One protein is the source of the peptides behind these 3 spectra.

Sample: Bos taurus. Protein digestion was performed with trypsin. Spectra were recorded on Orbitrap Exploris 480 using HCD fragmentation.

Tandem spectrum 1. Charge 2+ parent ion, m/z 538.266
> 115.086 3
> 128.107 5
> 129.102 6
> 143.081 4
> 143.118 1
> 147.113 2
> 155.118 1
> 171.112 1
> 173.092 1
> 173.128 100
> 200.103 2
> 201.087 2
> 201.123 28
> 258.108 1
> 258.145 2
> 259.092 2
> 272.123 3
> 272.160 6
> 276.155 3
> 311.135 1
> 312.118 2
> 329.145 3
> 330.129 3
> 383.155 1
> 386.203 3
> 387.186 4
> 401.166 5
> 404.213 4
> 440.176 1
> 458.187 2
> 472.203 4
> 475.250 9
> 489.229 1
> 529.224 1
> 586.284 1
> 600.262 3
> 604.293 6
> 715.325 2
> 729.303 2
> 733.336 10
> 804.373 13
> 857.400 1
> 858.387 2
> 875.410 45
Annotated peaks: 115.09 (internal-AA-CO), 129.10 (y1-H2O), 143.08 (internal-AA), 143.12 (internal-VA-CO), 147.11 (y1), 171.11 (internal-VA), 173.09 (internal-AE-CO), 173.13 (a2), 200.10 (internal-AQ), 201.09 (internal-AE), 201.12 (b2), 258.11 (internal-QE), 258.15 (y2-H2O), 259.09 (internal-EE), 272.12 (internal-AAE), 272.16 (b3), 276.16 (y2), 311.14 (internal-EAQ-H2O), 312.12 (internal-AEE-H2O), 329.15 (internal-EAQ), 330.13 (internal-AEE), 386.20 (y3-H2O), 387.19 (y3-NH3), 401.17 (internal-AAEE), 404.21 (y3), 458.19 (internal-EEAQ), 475.25 (y4), 586.28 (y5-H2O), 604.29 (y5), 715.33 (y6-H2O), 733.34 (y6), 804.37 (y7), 857.40 (y8-H2O), 858.39 (y8-NH3), 875.41 (y8)
Sequence: TVAAEEAQEK
Est. probability: 99%

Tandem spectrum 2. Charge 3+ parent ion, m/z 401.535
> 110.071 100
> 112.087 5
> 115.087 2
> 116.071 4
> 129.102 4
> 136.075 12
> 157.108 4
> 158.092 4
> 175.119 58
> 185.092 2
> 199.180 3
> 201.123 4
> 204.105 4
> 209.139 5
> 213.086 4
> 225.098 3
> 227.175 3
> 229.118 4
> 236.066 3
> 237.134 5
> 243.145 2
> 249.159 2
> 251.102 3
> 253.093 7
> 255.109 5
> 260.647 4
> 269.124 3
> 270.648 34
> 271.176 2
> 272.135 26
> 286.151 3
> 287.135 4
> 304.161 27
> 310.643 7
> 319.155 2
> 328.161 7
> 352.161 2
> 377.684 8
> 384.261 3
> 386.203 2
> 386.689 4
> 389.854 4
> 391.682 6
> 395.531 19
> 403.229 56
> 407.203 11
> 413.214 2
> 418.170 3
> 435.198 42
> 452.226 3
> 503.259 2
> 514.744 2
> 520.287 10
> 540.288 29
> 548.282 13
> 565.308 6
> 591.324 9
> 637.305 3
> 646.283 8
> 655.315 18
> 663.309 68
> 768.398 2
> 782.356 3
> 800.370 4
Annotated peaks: 110.07 (H immonium), 112.09 (R-NH3 immonium), 136.08 (Y immonium), 157.11 (y1-H2O), 158.09 (y1-NH3), 175.12 (y1), 201.12 (internal-ID-CO), 209.14 (internal-HV-CO), 225.10 (internal-DH-CO), 229.12 (internal-ID), 237.13 (internal-HV), 253.09 (internal-DH), 255.11 (b2-NH3), 270.65 (y4++), 272.14 (b2), 286.15 (y2-H2O), 287.14 (y2-NH3), 304.16 (y2), 319.16 (y5-H2O++), 328.16 (y5++), 352.16 (internal-DHV), 386.20 (y3-NH3), 391.68 (b6-H2O++), 395.53 (precursor-H2O+++), 403.23 (y3), 407.20 (a3), 418.17 (b3-NH3), 435.20 (b3), 514.74 (b8++), 520.29 (a4), 540.29 (y4), 548.28 (b4), 637.31 (y5-H2O), 646.28 (b5-NH3), 655.32 (y5), 663.31 (b5), 768.40 (y6), 782.36 (b6-H2O), 800.37 (b6)
Sequence: RDYIDHVER
Est. probability: 99%

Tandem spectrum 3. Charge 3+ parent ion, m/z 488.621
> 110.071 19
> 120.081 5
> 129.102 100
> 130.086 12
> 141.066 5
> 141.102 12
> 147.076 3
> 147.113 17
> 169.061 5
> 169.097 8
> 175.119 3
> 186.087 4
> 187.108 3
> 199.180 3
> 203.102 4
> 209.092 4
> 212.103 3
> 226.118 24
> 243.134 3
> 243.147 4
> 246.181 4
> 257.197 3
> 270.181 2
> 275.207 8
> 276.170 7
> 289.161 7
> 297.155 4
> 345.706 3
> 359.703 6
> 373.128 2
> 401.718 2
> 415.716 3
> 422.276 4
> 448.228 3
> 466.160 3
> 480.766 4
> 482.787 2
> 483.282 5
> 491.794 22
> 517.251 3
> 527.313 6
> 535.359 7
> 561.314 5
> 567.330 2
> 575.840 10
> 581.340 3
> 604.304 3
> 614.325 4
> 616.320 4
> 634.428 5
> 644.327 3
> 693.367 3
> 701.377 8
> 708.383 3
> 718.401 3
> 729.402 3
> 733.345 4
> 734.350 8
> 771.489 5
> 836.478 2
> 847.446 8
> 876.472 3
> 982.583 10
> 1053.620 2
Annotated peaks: 110.07 (H immonium), 120.08 (F immonium), 129.10 (y1-H2O), 130.09 (y1-NH3), 147.11 (y1), 169.06 (b2-NH3), 186.09 (b2), 257.20 (y2-H2O), 275.21 (y2), 297.16 (b3-NH3), 415.72 (b8++), 422.28 (y3), 448.23 (internal-PNHV), 483.28 (y8-NH3++), 491.79 (y8++), 517.25 (internal-PAPNH), 527.31 (y9++), 535.36 (y4), 561.31 (b6-H2O), 567.33 (y10-NH3++), 575.84 (y10++), 616.32 (internal-PAPNHV), 634.43 (y5), 693.37 (b7), 708.38 (internal-PNHVIF), 771.49 (y6), 982.58 (y8), 1053.62 (y9)
Sequence: ANKPAPNHVIFKK
Est. probability: 99%

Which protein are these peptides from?
S-arrestin (SAG, P08168).

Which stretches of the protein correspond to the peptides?
ANKPAPNHVIFKK (3-15), RDYIDHVER (29-37), TVAAEEAQEK (258-267).

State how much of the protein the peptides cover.
Of 404 residues, they cover 32 (8%).